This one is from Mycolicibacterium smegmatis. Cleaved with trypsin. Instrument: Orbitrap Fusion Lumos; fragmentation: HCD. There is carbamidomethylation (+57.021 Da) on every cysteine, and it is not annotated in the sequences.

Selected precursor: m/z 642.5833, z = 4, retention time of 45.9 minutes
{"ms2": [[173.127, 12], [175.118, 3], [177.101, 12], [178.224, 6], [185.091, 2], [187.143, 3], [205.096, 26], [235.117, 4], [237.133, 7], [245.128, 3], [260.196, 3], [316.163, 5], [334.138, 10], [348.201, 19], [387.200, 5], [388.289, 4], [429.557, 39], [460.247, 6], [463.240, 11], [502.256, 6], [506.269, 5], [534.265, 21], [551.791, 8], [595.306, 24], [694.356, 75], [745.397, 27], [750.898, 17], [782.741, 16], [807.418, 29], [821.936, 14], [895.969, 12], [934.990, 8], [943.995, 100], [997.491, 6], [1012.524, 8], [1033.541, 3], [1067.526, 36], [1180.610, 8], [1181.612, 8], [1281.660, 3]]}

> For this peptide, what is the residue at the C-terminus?
It is arginine (R).

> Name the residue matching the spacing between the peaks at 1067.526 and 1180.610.
The gap amounts to 113.084; the matching residue is leucine or isoleucine (L/I) at residue mass 113.084.

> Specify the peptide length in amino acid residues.
A total of 23 residues.

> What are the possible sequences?
FGEPLHPFAAITPSVCNLRPTSR
Confidence in the match: confident

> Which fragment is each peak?
175.118 is y1; 460.247 is y4; 502.256 is y8++; 551.791 is y9++; 595.306 is y10++; 429.557 is y11+++; 694.356 is y12++; 750.898 is y13++; 821.936 is y15++; 943.995 is y17++; 1012.524 is y18++; 745.397 is y20+++; 807.418 is y22+++; 205.096 is b2; 334.138 is b3; 1067.526 is b10; 534.265 is b10++; 1180.610 is b11; 1281.660 is b12; 934.990 is y17-H2O++; 177.101 is a2; 185.091 is int. PS; 235.117 is int. HP; 245.128 is int. PF; 316.163 is int. PFA; 348.201 is int. PLH; 387.200 is int. PFAA; 1181.612 is b11 M+1

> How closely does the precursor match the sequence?
The calculated m/z comes out at 642.5851, for an error of -2.9 ppm.

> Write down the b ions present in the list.
b2, b3, b10, b11 and b12.

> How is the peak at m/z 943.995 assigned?
What appears at m/z 943.995 is y17++, namely the last 17 residues (PFAAITPSVCNLRPTSR), charge 2+.

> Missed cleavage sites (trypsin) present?
Zero missed sites.